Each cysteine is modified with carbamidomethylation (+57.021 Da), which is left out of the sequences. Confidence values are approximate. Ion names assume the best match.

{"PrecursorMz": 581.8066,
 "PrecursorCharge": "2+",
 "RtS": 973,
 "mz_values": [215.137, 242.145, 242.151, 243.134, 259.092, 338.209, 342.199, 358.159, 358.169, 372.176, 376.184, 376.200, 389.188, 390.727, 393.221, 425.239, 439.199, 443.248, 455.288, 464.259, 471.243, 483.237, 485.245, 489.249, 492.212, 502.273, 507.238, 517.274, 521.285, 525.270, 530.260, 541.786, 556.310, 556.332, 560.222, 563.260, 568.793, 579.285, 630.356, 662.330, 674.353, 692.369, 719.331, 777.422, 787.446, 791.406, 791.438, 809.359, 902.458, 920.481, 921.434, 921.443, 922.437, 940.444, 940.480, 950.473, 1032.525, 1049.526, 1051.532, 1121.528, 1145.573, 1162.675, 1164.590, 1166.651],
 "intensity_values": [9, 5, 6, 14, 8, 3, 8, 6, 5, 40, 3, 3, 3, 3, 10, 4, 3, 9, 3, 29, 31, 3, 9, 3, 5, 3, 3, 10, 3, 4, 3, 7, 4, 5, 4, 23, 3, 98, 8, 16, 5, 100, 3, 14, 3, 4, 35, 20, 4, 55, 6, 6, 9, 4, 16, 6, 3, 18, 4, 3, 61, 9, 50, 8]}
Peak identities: 215.137 a2; 243.134 b2; 259.092 internal-EE; 342.199 internal-EVI; 358.159 internal-EEV; 372.176 b3; 376.200 y3-NH3; 393.221 y3; 443.248 a4; 464.259 y4; 471.243 b4; 525.270 y9++; 579.285 y5; 674.353 y6-H2O; 692.369 y6; 791.438 y7; 902.458 y8-H2O; 920.481 y8; 1049.526 y9
Hits: {"IEEVIDAFAR": "99%"}
Theoretical neutral mass: 1161.6030 Da | Mass error: -3.7 ppm | Intensity explained: 56% | Backbone bonds with an ion: 7 of 9 | From protein: 12-oxophytodienoate reductase (CXU22_01085, A0A2N8HH46)

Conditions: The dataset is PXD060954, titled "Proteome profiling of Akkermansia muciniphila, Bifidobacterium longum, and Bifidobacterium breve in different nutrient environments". Species of origin: Akkermansia muciniphila ATCC BAA-835. Recorded for this sample: strain: ATCC BAA-835; treatment: monoculture; medium: BHI base medium; material: cell pellet; time: 24 h. Enzyme: trypsin. The experiment used timsTOF Pro as its mass spectrometer.